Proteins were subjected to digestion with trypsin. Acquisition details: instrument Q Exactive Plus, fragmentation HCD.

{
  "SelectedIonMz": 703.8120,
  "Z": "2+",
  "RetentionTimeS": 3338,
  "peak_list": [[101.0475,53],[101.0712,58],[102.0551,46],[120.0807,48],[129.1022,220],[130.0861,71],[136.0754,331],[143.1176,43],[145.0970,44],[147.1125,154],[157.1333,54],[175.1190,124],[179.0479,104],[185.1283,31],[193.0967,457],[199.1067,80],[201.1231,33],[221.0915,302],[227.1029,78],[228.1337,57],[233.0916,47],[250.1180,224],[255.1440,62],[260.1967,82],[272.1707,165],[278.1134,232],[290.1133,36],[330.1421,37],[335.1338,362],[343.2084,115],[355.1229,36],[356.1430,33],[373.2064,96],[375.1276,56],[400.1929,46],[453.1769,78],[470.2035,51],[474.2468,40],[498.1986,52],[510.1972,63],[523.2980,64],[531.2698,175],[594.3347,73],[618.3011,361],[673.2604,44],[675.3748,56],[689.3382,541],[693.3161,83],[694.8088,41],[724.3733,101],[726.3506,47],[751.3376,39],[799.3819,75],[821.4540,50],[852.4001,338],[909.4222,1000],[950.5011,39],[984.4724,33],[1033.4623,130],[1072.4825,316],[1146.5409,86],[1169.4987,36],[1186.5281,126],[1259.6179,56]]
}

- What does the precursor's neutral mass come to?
  Using (m/z − 1.00728) × 2, the mass is 1405.609 Da.

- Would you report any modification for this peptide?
  The answer is no.

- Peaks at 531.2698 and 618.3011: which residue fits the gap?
  Gap of 87.0313 observed, consistent with residue mass 87.0320 for serine (S).

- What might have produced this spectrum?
  GYNYGYASGMAPR
Confidence: very high, 99%

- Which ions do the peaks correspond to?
  136.0754 -> Y immonium, 175.1190 -> y1, 193.0967 -> a2, 221.0915 -> b2, 250.1180 -> int YN-CO, 255.1440 -> y2-NH3, 272.1707 -> y2, 278.1134 -> int YN, 335.1338 -> b3, 343.2084 -> y3, 470.2035 -> a4, 474.2468 -> y4, 498.1986 -> b4, 531.2698 -> y5, 618.3011 -> y6, 689.3382 -> y7, 694.8088 -> parent-H2O 2+, 852.4001 -> y8, 909.4222 -> y9, 1072.4825 -> y10, 1169.4987 -> y11-NH3, 1186.5281 -> y11